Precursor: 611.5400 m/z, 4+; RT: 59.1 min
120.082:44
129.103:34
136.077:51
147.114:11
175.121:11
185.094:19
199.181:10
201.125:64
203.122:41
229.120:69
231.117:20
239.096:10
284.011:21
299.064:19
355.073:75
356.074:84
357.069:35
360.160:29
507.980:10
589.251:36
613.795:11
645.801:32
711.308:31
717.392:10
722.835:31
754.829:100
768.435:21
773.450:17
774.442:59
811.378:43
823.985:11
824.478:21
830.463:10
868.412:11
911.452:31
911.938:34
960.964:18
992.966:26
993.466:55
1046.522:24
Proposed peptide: VEMVYSLLSMLGTHDKDDM(+15.99)SR (90%)
Modifications: oxidation on M19 | Molecular formula: C102H167N27O36S3 | Precursor error: +3.3 ppm | Cleavages seen: 9 of 20 | Residues the ladder does not order: V1-E2, Y5-L7, G12-S20
Fragment ions: 136.077 [immonium Y] | 175.121 [y1+] | 201.125 [a2+] | 229.120 [b2+] | 360.160 [b3+] | 589.251 [y10++] | 613.795 [y11-CH4SO++] | 645.801 [y11++] | 711.308 [y12++] | 722.835 [y13-CH4SO++] | 754.829 [y13++] | 811.378 [y14++] | 960.964 [y17-CH4SO++] | 992.966 [y17++] | 993.466 [y17++ isotope]

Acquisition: Sample from Homo sapiens. The sample was digested using trypsin. Fragmentation: HCD.